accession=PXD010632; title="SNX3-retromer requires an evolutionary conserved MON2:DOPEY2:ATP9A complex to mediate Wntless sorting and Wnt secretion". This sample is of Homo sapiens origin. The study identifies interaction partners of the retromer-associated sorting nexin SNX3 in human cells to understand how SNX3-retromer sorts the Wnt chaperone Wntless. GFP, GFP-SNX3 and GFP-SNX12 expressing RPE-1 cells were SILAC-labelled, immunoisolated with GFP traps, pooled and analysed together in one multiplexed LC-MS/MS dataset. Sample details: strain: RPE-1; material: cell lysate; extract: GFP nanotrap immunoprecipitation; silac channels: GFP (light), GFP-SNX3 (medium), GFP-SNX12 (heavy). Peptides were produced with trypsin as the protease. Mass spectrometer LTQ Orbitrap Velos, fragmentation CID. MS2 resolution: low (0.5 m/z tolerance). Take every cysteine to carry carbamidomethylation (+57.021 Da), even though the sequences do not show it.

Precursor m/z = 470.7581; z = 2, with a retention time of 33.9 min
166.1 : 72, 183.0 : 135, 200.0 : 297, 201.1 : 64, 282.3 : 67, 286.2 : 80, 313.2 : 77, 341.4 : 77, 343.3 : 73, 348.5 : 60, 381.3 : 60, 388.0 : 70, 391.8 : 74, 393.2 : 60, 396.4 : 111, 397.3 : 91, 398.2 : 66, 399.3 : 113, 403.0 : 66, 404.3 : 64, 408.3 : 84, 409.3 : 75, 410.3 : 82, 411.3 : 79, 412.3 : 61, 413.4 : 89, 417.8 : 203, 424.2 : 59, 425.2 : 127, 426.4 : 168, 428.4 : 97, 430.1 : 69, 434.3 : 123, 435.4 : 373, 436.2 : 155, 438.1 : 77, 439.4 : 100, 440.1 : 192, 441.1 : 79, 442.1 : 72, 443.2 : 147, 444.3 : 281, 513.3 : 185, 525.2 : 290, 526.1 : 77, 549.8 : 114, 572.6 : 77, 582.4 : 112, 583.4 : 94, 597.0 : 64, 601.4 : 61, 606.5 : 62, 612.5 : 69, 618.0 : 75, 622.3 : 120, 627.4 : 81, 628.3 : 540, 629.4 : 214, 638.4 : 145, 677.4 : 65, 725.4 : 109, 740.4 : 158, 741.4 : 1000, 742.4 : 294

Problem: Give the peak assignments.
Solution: 286.2 (y2), 399.3 (y3), 513.3 (y4), 628.3 (y5), 741.4 (y6), 435.4 (y7 2+), 200.0 (b2), 313.2 (b3), 428.4 (b4), 381.3 (y3-H2O), 183.0 (b2-NH3), 525.2 (b5-NH3), 638.4 (b6-NH3), 627.4 (a6), 526.1 (b5-NH3 M+1), 629.4 (y5 M+1), 742.4 (y6 M+1)

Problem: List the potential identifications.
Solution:
1. AQIDNLTR[Label:13C(6)15N(4)] | very strong

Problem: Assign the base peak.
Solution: That's y6 at m/z 741.4, in other words the last 6 residues (IDNLTR), charge 1+.